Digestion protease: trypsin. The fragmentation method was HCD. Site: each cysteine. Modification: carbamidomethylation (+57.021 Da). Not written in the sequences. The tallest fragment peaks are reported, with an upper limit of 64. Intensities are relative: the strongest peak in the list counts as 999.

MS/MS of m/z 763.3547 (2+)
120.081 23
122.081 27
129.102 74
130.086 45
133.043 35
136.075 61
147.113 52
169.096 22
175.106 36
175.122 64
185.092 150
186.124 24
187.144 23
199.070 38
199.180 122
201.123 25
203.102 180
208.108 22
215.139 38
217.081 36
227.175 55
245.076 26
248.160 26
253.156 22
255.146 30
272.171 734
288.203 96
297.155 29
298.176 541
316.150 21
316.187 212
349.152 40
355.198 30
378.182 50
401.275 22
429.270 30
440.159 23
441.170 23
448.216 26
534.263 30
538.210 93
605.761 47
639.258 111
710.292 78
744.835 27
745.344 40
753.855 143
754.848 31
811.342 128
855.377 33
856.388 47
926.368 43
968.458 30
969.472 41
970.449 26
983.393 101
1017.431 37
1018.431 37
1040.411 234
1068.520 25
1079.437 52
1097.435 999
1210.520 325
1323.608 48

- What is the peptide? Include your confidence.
  TTIIGGGDTATCCAK [0.99]

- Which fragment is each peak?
  129.102: y1-H2O | 130.086: y1-NH3 | 133.043: Imm-C(cam) | 147.113: y1 | 175.106: a2 | 185.092: b2-H2O | 187.144: int(TI-CO) | 199.070: int(DT-H2O) | 199.180: int(II-CO) | 201.123: y2-NH3 | 203.102: b2 | 215.139: int(TI) | 217.081: int(DT) | 227.175: int(II) | 298.176: b3-H2O | 316.187: b3 | 378.182: y3 | 401.275: a4 | 429.270: b4 | 538.210: y4 | 605.761: y12^2 | 639.258: y5 | 710.292: y6 | 811.342: y7 | 926.368: y8 | 983.393: y9 | 1040.411: y10 | 1097.435: y11 | 1210.520: y12 | 1323.608: y13

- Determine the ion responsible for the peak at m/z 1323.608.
  The peak at m/z 1323.608 is the ion y13, which here means the last 13 residues (IIGGGDTATCCAK), charge 1+.

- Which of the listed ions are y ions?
  y1, y3, y4, y5, y6, y7, y8, y9, y10, y11, y12 and y13.

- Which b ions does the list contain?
  b2, b3 and b4.